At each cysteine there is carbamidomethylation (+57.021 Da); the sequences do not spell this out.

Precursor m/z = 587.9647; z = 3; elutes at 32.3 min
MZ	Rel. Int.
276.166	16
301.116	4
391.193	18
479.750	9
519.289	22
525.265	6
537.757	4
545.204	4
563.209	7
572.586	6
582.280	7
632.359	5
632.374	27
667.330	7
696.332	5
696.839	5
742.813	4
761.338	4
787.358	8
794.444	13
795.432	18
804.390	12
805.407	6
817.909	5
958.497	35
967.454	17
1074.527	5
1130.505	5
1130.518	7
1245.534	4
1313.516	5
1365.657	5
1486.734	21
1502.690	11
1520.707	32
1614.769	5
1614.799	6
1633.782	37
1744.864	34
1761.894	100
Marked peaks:
mz,ion
276.166,y2
391.193,y3
519.289,y4
632.374,y5
795.432,y6
958.497,y7
479.750,y7^2
696.332,y11^2
1520.707,y12
1633.782,y13
804.390,b7
967.454,b8
1130.518,b9
1486.734,b12
1502.690,y12-H2O
525.265,b5-NH3
787.358,b7-NH3
301.116,internal EGN
696.839,y11^2 iso1
First choice: KLEGNFDYYIKDTR
Estimated confidence: 0.99
Competing matches: none
PTMs: none
Calculated monoisotopic mass: 1760.8733 Da
Mass error: -0.6 ppm
Backbone bonds with an ion: 9 of 13
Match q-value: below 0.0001
Protein's organism: Chryseobacterium nematophagum
Observed mass: 1760.872 Da
Residues the ladder does not order: G4-D7, T13-R14

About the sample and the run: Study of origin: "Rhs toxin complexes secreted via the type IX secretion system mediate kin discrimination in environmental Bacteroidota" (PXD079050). The material is from Chryseobacterium nematophagum. Recorded for this sample: material: culture supernatant (secreted proteins); time: overnight culture; extract: TCA precipitation. Digestion enzyme: trypsin. Measurements were performed with timsTOF HT as the instrument.